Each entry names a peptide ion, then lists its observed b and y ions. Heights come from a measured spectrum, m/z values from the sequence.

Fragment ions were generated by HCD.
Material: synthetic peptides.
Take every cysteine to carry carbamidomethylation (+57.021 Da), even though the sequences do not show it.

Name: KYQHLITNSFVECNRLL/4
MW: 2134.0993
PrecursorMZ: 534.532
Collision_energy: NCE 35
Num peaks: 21
132.102 33 y1
245.186 6 y2
335.687 6 b5++
338.184 5 y5++
392.229 6 b6++
401.287 5 y3
420.224 4 b3
442.753 10 b7++
499.775 26 b8++
515.330 30 y4
525.774 10 y8++
543.291 77 b9++
557.283 11 b4
616.825 12 b10++
670.367 12 b5
675.361 76 y5
783.451 16 b6
804.403 100 y6
884.499 5 b7
903.472 26 y7
1085.574 8 b9

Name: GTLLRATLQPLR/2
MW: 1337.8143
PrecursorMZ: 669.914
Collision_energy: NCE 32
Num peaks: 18
159.076 8 b2
175.119 100 y1
272.160 24 b3
385.256 40 y3
477.790 14 b9++
477.796 14 y8++
513.314 13 y4
541.346 19 b5
612.383 6 b6
626.398 16 y5
713.430 8 b7
727.446 34 y6
798.483 71 y7
826.515 21 b8
954.573 99 b9
954.584 99 y8
1051.626 14 b10
1164.710 44 b11

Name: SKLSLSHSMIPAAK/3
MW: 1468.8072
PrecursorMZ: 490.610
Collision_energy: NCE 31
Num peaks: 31
147.113 30 y1
193.624 1 y4++
216.134 41 b2
218.150 16 y2
289.187 4 y3
329.218 14 b3
377.216 7 b7++
386.240 59 y4
416.250 2 b4
420.732 7 b8++
427.731 18 y8++
471.247 21 y9++
486.253 5 b9++
499.324 6 y5
527.789 12 y10++
542.795 8 b10++
571.305 60 y11++
591.321 3 b11++
616.366 3 b6
626.840 4 b12++
627.847 100 y12++
630.364 10 y6
691.895 2 y13++
717.396 32 y7
753.425 1 b7
840.457 1 b8
854.455 7 y8
941.487 8 y9
971.498 3 b9
1054.571 2 y10
1084.582 5 b10

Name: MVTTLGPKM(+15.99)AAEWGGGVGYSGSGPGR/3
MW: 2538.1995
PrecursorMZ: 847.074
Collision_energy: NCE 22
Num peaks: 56
175.119 2 y1
231.116 5 b2
232.140 1 y2
309.154 1 y7++
329.193 4 y3
332.164 3 b3
386.215 9 y4
390.685 1 y8++
419.196 2 y9++
433.212 2 b4
468.730 4 y10++
473.247 5 y5
497.241 4 y11++
523.772 1 b10++
525.752 6 y12++
530.268 15 y6
546.296 5 b5
554.263 10 y13++
559.291 3 b11++
603.317 3 b6
617.300 27 y7
623.812 10 b12++
647.302 20 y14++
711.823 3 y15++
716.852 12 b13++
745.363 13 b14++
747.342 1 y16++
773.873 8 b15++
780.363 19 y8
782.861 1 y17++
802.384 33 b16++
837.385 100 y9
851.918 19 b17++
880.429 8 b18++
936.453 9 y10
961.961 3 b19++
968.952 5 y20++
975.500 1 b9
993.475 8 y11
997.463 11 y21++
1005.477 3 b20++
1046.537 2 b10
1050.496 15 y12
1054.005 2 y22++
1104.529 2 y23++
1107.518 24 y13
1117.574 4 b11
1155.053 4 y24++
1204.587 1 y25++
1246.617 18 b12
1293.597 5 y14
1422.640 1 y15
1432.696 4 b13
1489.718 2 b14
1546.739 2 b15
1603.761 2 b16

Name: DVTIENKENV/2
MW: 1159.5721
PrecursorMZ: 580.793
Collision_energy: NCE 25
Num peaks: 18
118.086 8 y1
215.103 60 b2
232.129 15 y2
316.150 52 b3
361.172 1 y3
423.222 6 y7++
429.234 9 b4
473.746 46 y8++
489.267 8 y4
522.254 9 b9++
558.277 8 b5
603.310 28 y5
732.352 100 y6
800.415 2 b7
845.436 45 y7
929.457 26 b8
946.484 71 y8
1043.500 14 b9

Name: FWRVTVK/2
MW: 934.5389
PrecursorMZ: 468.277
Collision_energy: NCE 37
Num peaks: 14
147.113 100 y1
246.181 19 y2
295.166 2 b4++
334.155 19 b2
345.690 4 b5++
347.229 6 y3
394.742 7 y6++
446.297 5 y4
490.256 51 b3
589.325 20 b4
602.398 31 y5
690.372 95 b5
788.478 47 y6
789.441 33 b6

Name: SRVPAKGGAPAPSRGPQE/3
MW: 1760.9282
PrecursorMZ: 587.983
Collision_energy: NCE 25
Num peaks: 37
148.060 3 y1
244.140 7 b2
320.200 2 b6++
343.209 14 b3
348.711 3 b7++
373.172 1 y3
377.222 2 b8++
385.693 22 y7++
412.741 61 b9++
430.193 1 y4
440.262 1 b4
461.267 15 b10++
469.738 100 y9++
496.785 60 b11++
505.257 6 y10++
511.299 18 b5
533.767 1 y11++
545.312 6 b12++
562.278 2 y12++
626.326 3 y13++
639.394 10 b6
666.878 3 b14++
673.326 2 y6
695.389 3 b15++
696.415 2 b7
710.371 3 y15++
753.437 2 b8
759.905 5 y16++
770.379 57 y7
807.945 5 b17++
824.474 50 b9
841.416 10 y8
938.469 62 y9
992.564 3 b11
1009.506 1 y10
1066.528 2 y11
1123.549 3 y12

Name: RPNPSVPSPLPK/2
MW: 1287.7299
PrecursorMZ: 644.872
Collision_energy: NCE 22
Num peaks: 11
147.113 6 y1
244.166 100 y2
454.302 7 y4
466.751 6 b9++
523.293 6 b10++
571.819 4 b11++
638.387 12 y6
651.357 16 b6
835.442 13 b8
1045.579 90 b10
1132.636 3 y11

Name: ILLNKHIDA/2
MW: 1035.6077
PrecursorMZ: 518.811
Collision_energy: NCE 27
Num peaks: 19
205.082 13 y2
227.175 52 b2
318.166 5 y3
340.259 4 b3
349.185 1 y6++
360.232 7 b6++
405.727 28 y7++
416.774 12 b7++
454.302 1 b4
455.225 14 y4
462.269 50 y8++
474.287 42 b8++
582.397 3 b5
583.320 8 y5
697.363 30 y6
719.456 13 b6
810.447 100 y7
832.540 9 b7
923.531 19 y8